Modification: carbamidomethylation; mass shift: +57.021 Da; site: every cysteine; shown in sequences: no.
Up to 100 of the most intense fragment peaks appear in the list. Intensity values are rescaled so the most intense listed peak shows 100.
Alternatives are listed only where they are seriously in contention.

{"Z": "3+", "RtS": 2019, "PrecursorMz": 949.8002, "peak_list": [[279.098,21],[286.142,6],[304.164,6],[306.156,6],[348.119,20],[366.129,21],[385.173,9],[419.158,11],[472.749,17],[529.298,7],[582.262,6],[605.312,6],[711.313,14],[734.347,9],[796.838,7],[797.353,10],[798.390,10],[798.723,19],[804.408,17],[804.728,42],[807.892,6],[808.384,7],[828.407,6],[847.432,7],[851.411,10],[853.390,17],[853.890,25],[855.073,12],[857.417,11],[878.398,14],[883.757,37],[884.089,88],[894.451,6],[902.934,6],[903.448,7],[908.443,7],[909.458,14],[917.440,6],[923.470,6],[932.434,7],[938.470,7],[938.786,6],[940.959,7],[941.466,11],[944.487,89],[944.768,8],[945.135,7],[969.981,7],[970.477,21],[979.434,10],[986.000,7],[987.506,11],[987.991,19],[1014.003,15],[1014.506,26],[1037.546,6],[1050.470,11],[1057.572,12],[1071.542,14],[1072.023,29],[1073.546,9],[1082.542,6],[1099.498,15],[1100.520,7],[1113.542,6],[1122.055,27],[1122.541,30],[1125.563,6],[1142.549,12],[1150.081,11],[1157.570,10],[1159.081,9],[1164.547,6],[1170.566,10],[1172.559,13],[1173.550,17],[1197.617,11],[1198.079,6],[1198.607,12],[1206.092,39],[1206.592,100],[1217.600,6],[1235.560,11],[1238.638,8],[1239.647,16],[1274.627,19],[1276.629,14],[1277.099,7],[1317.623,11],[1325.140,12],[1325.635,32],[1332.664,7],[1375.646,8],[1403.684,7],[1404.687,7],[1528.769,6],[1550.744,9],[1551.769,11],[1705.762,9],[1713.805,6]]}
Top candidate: VVPHAFEEPKYFEGCLPIEVMAER
Estimated confidence: confident
Mods: only the fixed ones
Molecular formula: C130H195N31O37S2
Theoretical neutral mass: 2846.3772 Da
Precursor error: +0.6 ppm
Share of listed intensity explained: 34%
Cleavages seen: 15 of 23
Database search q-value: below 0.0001
Protein: Methylenetetrahydrofolate--tRNA-(uracil-5-)-methyltransferase TrmFO (trmFO, Q9S449)
Position in protein: 215-238
Taxon: Myxococcus xanthus
Precursor neutral mass: 2846.379 Da
Stretches of unproven order: H4-A5, F6-E8, P9-K10, V20-A22, E23-R24
Assignments: 304.164 [y2+], 306.156 [int(PHA)], 472.749 [y8++], 529.298 [y9++], 605.312 [y5+], 711.313 [int(PHAFEE)], 734.347 [y6+], 847.432 [y7+], 851.411 [y21+++], 857.417 [y14++], 883.757 [y22+++], 884.089 [y22+++ isotope], 909.458 [b8+], 944.487 [y8+], 969.981 [y16++], 1057.572 [y9+], 1113.542 [b19-NH3++], 1122.055 [b19++], 1172.559 [y19++], 1217.600 [y10+], 1274.627 [y11+], 1276.629 [y21++], 1325.140 [y22++], 1325.635 [y22++ isotope], 1403.684 [y12+], 1404.687 [y12+ isotope], 1550.744 [y13+], 1713.805 [y14+]

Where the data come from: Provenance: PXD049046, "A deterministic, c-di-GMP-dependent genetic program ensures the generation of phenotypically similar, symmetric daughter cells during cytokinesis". The sample was taken from Myxococcus xanthus. Cells with biotin 100 µM and cephalexin 35 µg/ml for 4 h; RIPA lysis, streptavidin bead enrichment, on-bead trypsin digest, C18 desalting; nanoLC C18 40 min gradient, Orbitrap Exploris 480, data-dependent acquisition. Sample details: material: cells; treatment: biotin 100 µM and cephalexin 35 µg/ml; time: 4 h; medium: 1% CTT liquid medium; extract: streptavidin enrichment of biotinylated proteins, on-bead tryptic digest. Protein cleavage by trypsin. Recorded with HCD fragmentation (instrument: Orbitrap Exploris 480).